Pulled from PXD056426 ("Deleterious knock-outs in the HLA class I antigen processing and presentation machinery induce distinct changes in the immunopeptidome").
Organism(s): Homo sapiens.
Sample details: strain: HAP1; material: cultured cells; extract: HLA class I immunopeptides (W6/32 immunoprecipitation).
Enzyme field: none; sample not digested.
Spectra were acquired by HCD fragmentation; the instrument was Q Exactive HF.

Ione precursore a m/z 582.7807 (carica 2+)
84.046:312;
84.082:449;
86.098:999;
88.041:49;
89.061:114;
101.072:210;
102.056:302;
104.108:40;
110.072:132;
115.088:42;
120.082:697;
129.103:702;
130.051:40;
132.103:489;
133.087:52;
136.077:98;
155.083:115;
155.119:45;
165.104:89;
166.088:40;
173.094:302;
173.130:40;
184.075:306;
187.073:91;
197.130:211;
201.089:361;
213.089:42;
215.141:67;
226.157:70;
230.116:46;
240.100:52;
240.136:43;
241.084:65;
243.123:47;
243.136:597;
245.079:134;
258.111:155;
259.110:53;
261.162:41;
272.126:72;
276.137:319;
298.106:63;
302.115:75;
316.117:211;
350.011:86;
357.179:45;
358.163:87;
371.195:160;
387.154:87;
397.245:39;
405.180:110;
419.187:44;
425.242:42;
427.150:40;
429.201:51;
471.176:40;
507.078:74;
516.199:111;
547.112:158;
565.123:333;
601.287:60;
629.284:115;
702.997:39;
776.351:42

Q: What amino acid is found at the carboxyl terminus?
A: It is leucine or isoleucine (L/I).

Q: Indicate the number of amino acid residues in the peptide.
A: 10 residues in total.

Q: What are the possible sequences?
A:
* AEADEIFQEL - 99%

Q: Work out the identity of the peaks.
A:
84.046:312 [immonium E-H2O];
84.082:449 [none];
86.098:999 [immonium L/I];
88.041:49 [immonium D];
89.061:114 [none];
101.072:210 [immonium Q];
102.056:302 [immonium E];
104.108:40 [none];
110.072:132 [none];
115.088:42 [none];
120.082:697 [immonium F];
129.103:702 [none];
130.051:40 [none];
132.103:489 [y1];
133.087:52 [none];
136.077:98 [none];
155.083:115 [none];
155.119:45 [none];
165.104:89 [none];
166.088:40 [none];
173.094:302 [a2];
173.130:40 [none];
184.075:306 [none];
187.073:91 [none];
197.130:211 [none];
201.089:361 [b2];
213.089:42 [none];
215.141:67 [none];
226.157:70 [none];
230.116:46 [none];
240.100:52 [none];
240.136:43 [none];
241.084:65 [none];
243.123:47 [none];
243.136:597 [y2-H2O];
245.079:134 [none];
258.111:155 [none];
259.110:53 [none];
261.162:41 [none];
272.126:72 [b3];
276.137:319 [none];
298.106:63 [int EAD-H2O];
302.115:75 [none];
316.117:211 [int EAD];
350.011:86 [none];
357.179:45 [none];
358.163:87 [int DEI];
371.195:160 [y3-H2O];
387.154:87 [b4];
397.245:39 [none];
405.180:110 [int FQE];
419.187:44 [none];
425.242:42 [none];
427.150:40 [none];
429.201:51 [int ADEI];
471.176:40 [none];
507.078:74 [none];
516.199:111 [b5];
547.112:158 [none];
565.123:333 [none];
601.287:60 [a6];
629.284:115 [b6];
702.997:39 [none];
776.351:42 [b7]

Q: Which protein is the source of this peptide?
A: DNA oxidative demethylase ALKBH2 (ALKBH2, Q6NS38), residues 76 to 85.